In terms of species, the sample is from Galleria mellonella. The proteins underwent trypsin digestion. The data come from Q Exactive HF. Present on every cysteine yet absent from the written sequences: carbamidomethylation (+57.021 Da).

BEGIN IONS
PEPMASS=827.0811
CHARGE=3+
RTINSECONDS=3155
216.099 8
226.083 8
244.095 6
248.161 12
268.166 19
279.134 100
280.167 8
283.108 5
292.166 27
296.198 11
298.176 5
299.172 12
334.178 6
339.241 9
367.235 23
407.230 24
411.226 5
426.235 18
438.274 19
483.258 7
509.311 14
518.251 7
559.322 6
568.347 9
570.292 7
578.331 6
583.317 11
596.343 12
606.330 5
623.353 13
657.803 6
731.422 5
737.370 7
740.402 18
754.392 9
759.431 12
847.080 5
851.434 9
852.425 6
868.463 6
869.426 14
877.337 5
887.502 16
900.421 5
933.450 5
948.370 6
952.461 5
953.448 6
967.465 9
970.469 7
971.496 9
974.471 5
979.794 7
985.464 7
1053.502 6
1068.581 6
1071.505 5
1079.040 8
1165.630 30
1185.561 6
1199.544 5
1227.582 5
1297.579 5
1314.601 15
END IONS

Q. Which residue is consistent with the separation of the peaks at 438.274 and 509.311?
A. It works out to 71.037, which fits alanine (A) (residue mass 71.037).

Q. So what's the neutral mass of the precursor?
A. Result 2478.221 Da; calc: (m/z − 1.00728) × 3.

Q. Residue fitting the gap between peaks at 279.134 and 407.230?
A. Here the gap is 128.096, a match for lysine (K) with its residue mass of 128.095.

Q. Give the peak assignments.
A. {"y2+ +PY": 279.134, "y3+ +K": 407.230, "y4+ +Y": 570.292, "y6+ +GL": 740.402, "y7+ +Q": 868.463, "y9+ +SL": 1068.581, "y10+ +P": 1165.630, "y10++": 583.317, "b3+ +APV": 268.166, "b4+ +V": 367.235, "b5+ +A": 438.274, "b6+ +A": 509.311, "b7+ +N": 623.353, "b8+ +M": 754.392, "b9+ +D": 869.426, "b10+ +T": 970.469, "b12+ +TN": 1185.561, "b13+ +E": 1314.601, "y7-NH3+": 851.434, "b7-NH3+": 606.330, "b8-NH3+": 737.370, "b10-H2O+": 952.461, "b10-NH3+": 953.448, "b11-H2O+": 1053.502, "b13-NH3+": 1297.579, "a4+": 339.241, "internal TN": 216.099, "internal NE-H2O": 226.083, "internal NE": 244.095, "internal PSL-H2O": 280.167, "internal YK": 292.166, "internal PVV": 296.198, "internal PSL": 298.176, "internal LQG": 299.172, "internal GLY": 334.178, "internal PSLQ": 426.235, "internal PSLQG": 483.258, "internal PSLQGL": 596.343}

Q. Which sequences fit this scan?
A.
* APVVAANMDTTNEPSLQGLYKPY | 0.98

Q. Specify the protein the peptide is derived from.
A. apyrase (Apl, A0A3G1T1Q5), residues 142 to 164; it is shared, with other genes numbering 1.